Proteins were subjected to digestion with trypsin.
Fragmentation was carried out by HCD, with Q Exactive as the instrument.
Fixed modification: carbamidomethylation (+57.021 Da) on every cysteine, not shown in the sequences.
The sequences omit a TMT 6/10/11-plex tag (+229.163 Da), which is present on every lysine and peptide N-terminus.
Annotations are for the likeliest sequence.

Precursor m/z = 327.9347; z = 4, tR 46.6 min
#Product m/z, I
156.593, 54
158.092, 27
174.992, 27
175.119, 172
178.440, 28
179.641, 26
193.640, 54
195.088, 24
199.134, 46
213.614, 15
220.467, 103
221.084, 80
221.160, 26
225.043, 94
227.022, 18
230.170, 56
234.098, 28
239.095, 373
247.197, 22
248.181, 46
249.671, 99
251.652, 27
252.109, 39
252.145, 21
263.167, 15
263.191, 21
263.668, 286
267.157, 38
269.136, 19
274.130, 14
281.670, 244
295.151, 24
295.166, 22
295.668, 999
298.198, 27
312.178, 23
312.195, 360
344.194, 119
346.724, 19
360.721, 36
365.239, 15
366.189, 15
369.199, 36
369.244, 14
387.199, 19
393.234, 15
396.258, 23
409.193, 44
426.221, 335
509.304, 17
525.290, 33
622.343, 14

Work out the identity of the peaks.
156.593 (y2(2+)), 158.092 (y1-NH3), 175.119 (y1), 193.640 (b1(2+)), 195.088 (internal GH), 213.614 (y4(2+)), 230.170 (whole tag), 252.109 (internal GGH), 267.157 (b2(2+)), 295.151 (y2-NH3), 295.668 (b3(2+)), 312.178 (y2), 344.194 (b4(2+)), 369.199 (y3), 409.193 (y4-NH3), 426.221 (y4), 525.290 (y5), 622.343 (y6)

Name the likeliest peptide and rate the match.
  RM(ox)GPPVGGHR (99%)

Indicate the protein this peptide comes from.
Heterogeneous nuclear ribonucleoprotein L (HNRNPL, P14866), residues 344 to 353.

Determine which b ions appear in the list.
b1, b2, b3 and b4.

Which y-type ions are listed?
y1, y2, y3, y4, y5 and y6.